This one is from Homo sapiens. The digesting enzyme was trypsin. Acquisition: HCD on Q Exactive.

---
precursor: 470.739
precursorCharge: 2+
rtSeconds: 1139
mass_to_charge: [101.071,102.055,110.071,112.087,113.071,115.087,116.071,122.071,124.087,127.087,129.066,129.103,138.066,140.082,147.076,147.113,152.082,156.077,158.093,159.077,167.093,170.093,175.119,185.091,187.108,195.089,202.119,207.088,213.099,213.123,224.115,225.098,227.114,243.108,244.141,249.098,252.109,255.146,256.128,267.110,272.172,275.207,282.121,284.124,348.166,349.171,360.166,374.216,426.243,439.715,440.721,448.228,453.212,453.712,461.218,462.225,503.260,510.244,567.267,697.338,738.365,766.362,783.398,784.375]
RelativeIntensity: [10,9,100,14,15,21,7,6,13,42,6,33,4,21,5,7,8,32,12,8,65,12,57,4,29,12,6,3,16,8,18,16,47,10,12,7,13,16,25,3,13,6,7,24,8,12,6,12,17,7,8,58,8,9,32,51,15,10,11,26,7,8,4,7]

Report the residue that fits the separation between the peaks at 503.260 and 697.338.
The gap comes to 194.078. The residue that fits is histidine (H) with carbamidomethylation, residue mass 194.080.

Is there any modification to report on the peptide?
Yes, report carbamidomethylation on H3.

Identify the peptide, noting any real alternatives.
SRH(+57.02)EQAR (0.90)

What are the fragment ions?
101.071,imm. Q
102.055,imm. E
110.071,imm. H
112.087,imm. R-NH3
158.093,y1-NH3
175.119,y1
227.114,b2-NH3
244.141,b2
348.166,b5++
349.171,y5++
374.216,y3
462.225,prec-NH3++
503.260,y4
567.267,b4
697.338,y5
738.365,a6
766.362,b6

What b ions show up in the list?
b2, b4, b5 and b6.

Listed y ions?
y1, y3, y4 and y5.